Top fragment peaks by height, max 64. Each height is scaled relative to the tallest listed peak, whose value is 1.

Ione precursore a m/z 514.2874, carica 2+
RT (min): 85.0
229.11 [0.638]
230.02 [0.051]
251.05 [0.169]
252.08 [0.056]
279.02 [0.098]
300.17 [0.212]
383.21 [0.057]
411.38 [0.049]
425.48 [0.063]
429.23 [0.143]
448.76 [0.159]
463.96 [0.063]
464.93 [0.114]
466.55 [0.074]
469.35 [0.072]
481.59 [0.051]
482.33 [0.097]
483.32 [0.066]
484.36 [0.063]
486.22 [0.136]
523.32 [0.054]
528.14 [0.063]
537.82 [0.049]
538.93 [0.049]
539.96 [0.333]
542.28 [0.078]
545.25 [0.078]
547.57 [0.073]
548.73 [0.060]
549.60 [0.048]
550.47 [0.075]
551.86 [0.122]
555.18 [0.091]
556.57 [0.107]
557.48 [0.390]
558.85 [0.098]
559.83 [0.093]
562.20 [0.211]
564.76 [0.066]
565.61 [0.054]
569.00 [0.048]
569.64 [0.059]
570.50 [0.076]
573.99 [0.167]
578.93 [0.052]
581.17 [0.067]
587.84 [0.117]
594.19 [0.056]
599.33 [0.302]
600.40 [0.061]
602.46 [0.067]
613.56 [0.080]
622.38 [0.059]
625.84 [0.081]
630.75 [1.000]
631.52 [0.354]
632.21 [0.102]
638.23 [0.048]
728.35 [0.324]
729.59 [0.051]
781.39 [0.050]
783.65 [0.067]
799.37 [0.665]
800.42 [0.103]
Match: DEKIIEAPL - 0.99
Intensity explained: 33% | Cleavages seen: 5 of 8 | Source protein: Cell fusion protein cfr1 (cfr1, Q92357) | Protein positions: 518-526 | Species: Schizosaccharomyces pombe | Measured neutral mass: 1026.560 Da | Order not shown by the fragments: D1-I4
Ions assigned: 229.11 -> y_2, 300.17 -> y_3, 429.23 -> y_4, 448.76 -> b_8²⁺, 486.22 -> b_4, 542.28 -> y_5, 599.33 -> b_5, 600.40 -> b_5 13C, 728.35 -> b_6, 781.39 -> b_7-H2O, 799.37 -> b_7, 800.42 -> b_7 13C

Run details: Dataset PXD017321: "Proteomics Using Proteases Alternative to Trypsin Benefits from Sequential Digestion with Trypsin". Species of origin: Schizosaccharomyces pombe OY26. Experimental condition: strain: oy26; material: whole cell lysate; extract: in-gel digest with AspN. The peptides result from digestion with Asp-N. MS2 spectra: CID, acquired on LTQ Orbitrap Elite. Fragment m/z values are accurate only to about 0.5.